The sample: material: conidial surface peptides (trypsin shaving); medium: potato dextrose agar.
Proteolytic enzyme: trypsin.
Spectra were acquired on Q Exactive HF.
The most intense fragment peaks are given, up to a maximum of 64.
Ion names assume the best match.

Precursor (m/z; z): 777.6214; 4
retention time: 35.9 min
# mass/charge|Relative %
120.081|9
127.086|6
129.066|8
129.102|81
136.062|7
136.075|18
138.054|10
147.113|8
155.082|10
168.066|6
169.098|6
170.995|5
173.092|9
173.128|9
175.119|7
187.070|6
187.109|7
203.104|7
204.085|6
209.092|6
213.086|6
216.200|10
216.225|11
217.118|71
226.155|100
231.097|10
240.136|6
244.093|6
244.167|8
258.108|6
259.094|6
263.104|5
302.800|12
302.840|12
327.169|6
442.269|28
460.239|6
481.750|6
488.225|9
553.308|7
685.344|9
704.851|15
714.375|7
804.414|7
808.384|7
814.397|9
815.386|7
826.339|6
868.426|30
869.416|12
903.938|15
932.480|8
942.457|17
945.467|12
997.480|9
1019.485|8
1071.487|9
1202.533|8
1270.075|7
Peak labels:
217.118: y2
442.269: y4
685.344: y6
814.397: y7
942.457: y9
1071.487: y10
488.225: b4
868.426: b8
997.480: b9
704.851: b13^2
903.938: b17^2
808.384: b23^3
553.308: y5-NH3
945.467: b18-H2O^2
258.108: int. EGA
Match: AMREPPVSESRPAPTEATEEGAEDQPKPT (prob. 0.90)
Chemical formula: C129H207N37O50S
Monoisotopic mass: 3106.4513 Da
Matched intensity: 33%
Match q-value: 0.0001
Neutral mass: 3106.456 Da
Cleavage: one end was not made by the enzyme